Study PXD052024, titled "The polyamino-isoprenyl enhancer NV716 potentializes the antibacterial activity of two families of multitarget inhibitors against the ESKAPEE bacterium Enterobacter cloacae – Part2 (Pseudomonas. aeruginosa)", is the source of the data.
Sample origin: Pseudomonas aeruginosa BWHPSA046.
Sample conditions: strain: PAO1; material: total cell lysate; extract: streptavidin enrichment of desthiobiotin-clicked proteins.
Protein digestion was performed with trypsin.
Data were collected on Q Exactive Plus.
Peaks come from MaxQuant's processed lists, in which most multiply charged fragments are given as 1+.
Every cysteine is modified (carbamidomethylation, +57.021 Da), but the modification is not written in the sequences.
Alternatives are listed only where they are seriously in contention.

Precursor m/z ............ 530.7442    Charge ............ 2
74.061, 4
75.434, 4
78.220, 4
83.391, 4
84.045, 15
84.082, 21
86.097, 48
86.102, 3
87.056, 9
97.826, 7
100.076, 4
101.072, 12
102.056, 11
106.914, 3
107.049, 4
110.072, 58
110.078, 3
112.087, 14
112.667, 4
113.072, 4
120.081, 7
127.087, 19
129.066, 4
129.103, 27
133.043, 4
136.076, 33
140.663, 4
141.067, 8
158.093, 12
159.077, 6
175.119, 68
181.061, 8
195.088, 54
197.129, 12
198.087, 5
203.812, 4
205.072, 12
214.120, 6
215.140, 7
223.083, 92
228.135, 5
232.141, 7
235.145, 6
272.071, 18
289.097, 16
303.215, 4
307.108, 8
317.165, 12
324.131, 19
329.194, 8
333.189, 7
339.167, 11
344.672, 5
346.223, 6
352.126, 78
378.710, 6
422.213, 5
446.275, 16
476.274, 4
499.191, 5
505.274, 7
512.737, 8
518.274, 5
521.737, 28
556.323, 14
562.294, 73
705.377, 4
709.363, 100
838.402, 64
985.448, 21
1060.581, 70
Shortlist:
1. [Formyl]-GHEFGATTGR: 90%
Modified residues: formylation on the N-terminus
Molecular formula: C44H65N15O16
Calculated monoisotopic mass: 1059.4734 Da
Error: +0.4 ppm
Share of listed intensity explained: 61%
Cleavages seen: 7 of 9
From protein: Adenylosuccinate synthetase (purA, Q9HUM6)
Location: 295-304
Taxon: Pseudomonas aeruginosa
Marked peaks: y1 = 175.119 | y2 = 232.141 | y3 = 333.189 | y5 = 505.274 | y6 = 562.294 | y7 = 709.363 | y8 = 838.402 | b2 = 223.083 | b3 = 352.126 | b4 = 499.191 | y1-NH3 = 158.093 | b2-H2O = 205.072 | a2 = 195.088 | a3 = 324.131 | precursor-H2O²⁺ = 521.737 | internal GA-CO = 101.072 | internal GA = 129.066 | internal TG-H2O = 141.067 | internal TG = 159.077 | immonium T = 74.061 | immonium E-H2O = 84.045 | immonium E = 102.056 | immonium H = 110.072 | immonium R-NH3 = 112.087 | immonium F = 120.081